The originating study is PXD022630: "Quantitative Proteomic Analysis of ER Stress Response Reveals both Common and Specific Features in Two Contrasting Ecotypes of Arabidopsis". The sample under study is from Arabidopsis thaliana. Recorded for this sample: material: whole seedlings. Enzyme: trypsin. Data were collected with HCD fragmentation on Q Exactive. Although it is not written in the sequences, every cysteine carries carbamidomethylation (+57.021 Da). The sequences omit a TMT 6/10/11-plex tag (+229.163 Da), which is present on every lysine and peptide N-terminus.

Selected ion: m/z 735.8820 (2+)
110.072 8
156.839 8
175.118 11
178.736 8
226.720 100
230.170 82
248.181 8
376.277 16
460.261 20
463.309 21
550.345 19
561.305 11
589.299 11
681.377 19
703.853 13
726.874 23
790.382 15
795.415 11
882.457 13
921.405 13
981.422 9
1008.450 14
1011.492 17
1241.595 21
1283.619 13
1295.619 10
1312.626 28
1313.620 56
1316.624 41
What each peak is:
y1 +K 376.277
y2 +S 463.309
y3 +S 550.345
y4 +M 681.377
y5 +N 795.415
y6 +S 882.457
y7 +E 1011.492
b2 +TE 460.261
b3 +E 589.299
b5 +SN 790.382
b6 +M 921.405
b7 +S 1008.450
a3 561.305
parent-18(2+) 726.874
cleaved tag 230.170
Assignment: TEESNMSSK
Estimated confidence: 0.90
Chemical formula: C54[13C]8H105N13[15N]2O23S
Calculated monoisotopic mass: 1469.7438 Da
Error: +3.9 ppm
Measured neutral mass: 1469.749 Da
Residues whose order the peaks leave open: T1-E2